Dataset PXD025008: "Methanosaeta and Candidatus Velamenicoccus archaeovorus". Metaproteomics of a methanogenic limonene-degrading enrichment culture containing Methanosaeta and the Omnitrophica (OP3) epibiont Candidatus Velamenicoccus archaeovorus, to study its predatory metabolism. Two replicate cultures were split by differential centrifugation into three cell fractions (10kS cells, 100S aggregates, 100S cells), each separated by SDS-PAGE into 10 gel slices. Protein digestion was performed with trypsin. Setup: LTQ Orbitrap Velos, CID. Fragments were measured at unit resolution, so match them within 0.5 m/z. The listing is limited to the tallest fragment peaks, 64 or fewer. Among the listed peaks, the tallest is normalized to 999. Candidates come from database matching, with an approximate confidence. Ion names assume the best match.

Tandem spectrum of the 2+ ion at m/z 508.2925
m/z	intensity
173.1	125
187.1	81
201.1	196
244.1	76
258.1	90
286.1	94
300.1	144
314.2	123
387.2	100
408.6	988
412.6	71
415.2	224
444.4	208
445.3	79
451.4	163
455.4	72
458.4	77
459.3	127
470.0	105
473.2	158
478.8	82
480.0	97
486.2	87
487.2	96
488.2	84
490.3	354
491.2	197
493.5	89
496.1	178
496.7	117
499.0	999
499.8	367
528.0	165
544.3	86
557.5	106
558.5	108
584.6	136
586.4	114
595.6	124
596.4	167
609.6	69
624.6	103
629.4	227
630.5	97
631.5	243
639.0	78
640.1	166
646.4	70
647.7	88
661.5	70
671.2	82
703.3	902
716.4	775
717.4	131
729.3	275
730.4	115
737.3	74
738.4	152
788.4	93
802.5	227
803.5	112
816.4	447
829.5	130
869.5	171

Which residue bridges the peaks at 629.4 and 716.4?
Here the gap is 87.0, a match for serine (S) with its residue mass of 87.0.

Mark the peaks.
187.1 [b2] | 300.1 [b3] | 314.2 [y3-NH3] | 387.2 [b4] | 415.2 [y8++] | 459.3 [y4] | 499.0 [p-H2O++] | 629.4 [y6] | 630.5 [y6 M+1] | 716.4 [y7] | 717.4 [y7 M+1] | 738.4 [b8-H2O] | 829.5 [y8] | 869.5 [b9]

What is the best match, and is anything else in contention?
* DAISGIQAIK - 99%

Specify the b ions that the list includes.
b2, b3, b4 and b9.